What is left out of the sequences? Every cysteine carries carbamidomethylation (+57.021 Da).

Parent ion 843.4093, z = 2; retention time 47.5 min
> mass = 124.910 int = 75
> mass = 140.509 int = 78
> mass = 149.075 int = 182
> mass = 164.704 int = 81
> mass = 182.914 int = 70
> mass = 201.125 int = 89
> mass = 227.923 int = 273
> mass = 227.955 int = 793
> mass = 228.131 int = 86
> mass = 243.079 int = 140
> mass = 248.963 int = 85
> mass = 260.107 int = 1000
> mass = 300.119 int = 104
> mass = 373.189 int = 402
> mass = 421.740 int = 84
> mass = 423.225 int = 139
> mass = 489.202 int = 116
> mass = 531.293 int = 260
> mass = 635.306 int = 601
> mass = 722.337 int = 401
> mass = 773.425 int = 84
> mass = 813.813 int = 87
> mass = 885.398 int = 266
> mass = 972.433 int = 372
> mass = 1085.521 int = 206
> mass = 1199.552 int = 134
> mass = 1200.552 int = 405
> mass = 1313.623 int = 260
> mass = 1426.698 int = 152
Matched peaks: internal-LS (201.125); b2-NH3 (243.079); b2 (260.107); internal-SPD (300.119); b3 (373.189); y3 (423.225); internal-PDFE (489.202); y5 (635.306); y6 (722.337); y7 (885.398); y8 (972.433); y9 (1085.521); y10 (1200.552); y11 (1313.623); y12 (1426.698)
Peptide call: MQLIN(+0.98)LSYSPDFEK 0.98
Modifications: deamidation on N5
Molecular formula: C76H116N16O25S
Mass error: +1.3 ppm
Bonds covered: 9 of 13
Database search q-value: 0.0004
Protein: Glutathione S-transferase (LOC101705794, A0AAX6PK27)
Protein positions: 111-124
Measured neutral mass: 1684.804 Da
Order not fixed by the main ion series: M1-Q2, P10-D11, F12-K14

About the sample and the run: Organisms in this study: Mus musculus and Heterocephalus glaber. Conditions of this sample: extract: in-gel tryptic digest. Protease used: trypsin. The spectra come from Orbitrap Exploris 480, and fragmentation was by HCD.